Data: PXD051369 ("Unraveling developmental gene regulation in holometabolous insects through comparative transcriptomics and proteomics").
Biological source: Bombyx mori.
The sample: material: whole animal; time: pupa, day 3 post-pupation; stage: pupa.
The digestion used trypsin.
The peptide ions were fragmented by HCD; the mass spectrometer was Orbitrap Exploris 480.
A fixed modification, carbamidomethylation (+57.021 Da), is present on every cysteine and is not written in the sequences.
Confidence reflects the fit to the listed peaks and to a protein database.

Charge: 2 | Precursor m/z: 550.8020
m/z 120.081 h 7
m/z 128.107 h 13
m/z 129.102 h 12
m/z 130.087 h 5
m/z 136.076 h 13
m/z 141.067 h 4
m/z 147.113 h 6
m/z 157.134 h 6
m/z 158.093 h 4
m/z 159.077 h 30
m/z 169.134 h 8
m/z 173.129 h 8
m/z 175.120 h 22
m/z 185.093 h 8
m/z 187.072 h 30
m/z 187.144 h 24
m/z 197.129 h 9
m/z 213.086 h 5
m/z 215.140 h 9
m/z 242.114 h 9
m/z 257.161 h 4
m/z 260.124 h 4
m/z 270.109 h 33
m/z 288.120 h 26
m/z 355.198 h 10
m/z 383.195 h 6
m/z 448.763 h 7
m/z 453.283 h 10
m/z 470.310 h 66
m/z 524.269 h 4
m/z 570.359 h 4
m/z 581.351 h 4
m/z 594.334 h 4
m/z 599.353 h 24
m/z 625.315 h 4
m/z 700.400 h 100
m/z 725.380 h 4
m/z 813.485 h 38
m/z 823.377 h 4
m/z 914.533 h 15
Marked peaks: 158.093 y1-NH3, 159.077 a2, 169.134 internal PV-CO, 175.120 y1, 187.072 b2, 187.144 internal TL-CO, 197.129 internal PV, 215.140 internal TL, 257.161 y2-NH3, 260.124 a3, 270.109 b3-H2O, 288.120 b3, 383.195 b4-H2O, 448.763 y8-H2O(2+), 453.283 y4-NH3, 470.310 y4, 599.353 y5, 700.400 y6, 813.485 y7, 914.533 y8
Match: DATLTEPVVR (confidence 99%)
Modifications: none; Intensity explained: 78%; Backbone bonds with an ion: 6 of 9; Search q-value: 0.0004; Precursor neutral mass: 1099.589 Da; Residues whose order the peaks leave open: D1-A2, P7-V9